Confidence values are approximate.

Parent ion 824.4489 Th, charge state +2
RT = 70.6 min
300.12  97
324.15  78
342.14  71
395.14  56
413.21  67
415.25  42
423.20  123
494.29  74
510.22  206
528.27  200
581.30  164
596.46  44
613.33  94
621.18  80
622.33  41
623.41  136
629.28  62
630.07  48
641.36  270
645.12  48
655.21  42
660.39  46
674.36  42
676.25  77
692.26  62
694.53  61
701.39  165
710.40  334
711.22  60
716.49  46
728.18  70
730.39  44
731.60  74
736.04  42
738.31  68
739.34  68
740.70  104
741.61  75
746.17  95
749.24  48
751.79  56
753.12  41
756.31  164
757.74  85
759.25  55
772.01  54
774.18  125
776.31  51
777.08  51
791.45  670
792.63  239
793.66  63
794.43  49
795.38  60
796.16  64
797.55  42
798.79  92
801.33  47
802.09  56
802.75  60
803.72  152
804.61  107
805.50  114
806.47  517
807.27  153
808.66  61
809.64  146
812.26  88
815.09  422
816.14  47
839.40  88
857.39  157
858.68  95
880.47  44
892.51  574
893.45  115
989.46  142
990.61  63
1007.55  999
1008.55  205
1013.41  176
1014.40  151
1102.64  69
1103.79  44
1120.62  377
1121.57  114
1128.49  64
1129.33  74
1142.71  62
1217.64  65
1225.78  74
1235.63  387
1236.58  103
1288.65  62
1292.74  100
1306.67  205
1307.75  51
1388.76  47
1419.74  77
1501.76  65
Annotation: 324.15: b3-H2O, 342.14: b3, 395.14: b4-H2O, 413.21: b4, 423.20: y3, 494.29: y4, 510.22: b5-H2O, 528.27: b5, 581.30: y5, 613.33: a6, 623.41: b6-H2O, 641.36: b6, 694.53: y6, 701.39: y13-H2O²⁺, 710.40: y13²⁺, 738.31: b7-H2O, 756.31: b7, 791.45: y7, 792.63: y7 13C, 815.09: parent-H2O²⁺, 839.40: b8-H2O, 857.39: b8, 892.51: y8, 893.45: y8 13C, 989.46: y9-H2O, 990.61: y9-H2O 13C, 1007.55: y9, 1008.55: y9 13C, 1102.64: y10-H2O, 1103.79: y10-H2O 13C, 1120.62: y10, 1121.57: y10 13C, 1217.64: y11-H2O, 1235.63: y11, 1236.58: y11 13C, 1288.65: y12-H2O, 1306.67: y12, 1307.75: y12 13C, 1388.76: b13, 1419.74: y13
Match: EVLADLDTPLSAYLK (firm)
Modifications: none
Elemental formula: C75H122N16O25
Precursor error: +4.0 ppm
Cleavages seen: 12 of 14
Neutral mass: 1646.883 Da

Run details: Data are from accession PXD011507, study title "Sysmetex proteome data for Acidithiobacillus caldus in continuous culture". Material from Acidithiobacillus caldus was analysed. Proteolytic enzyme: trypsin. Acquired on LTQ Orbitrap Elite with CID. Expect fragment mass errors of up to 0.5 m/z.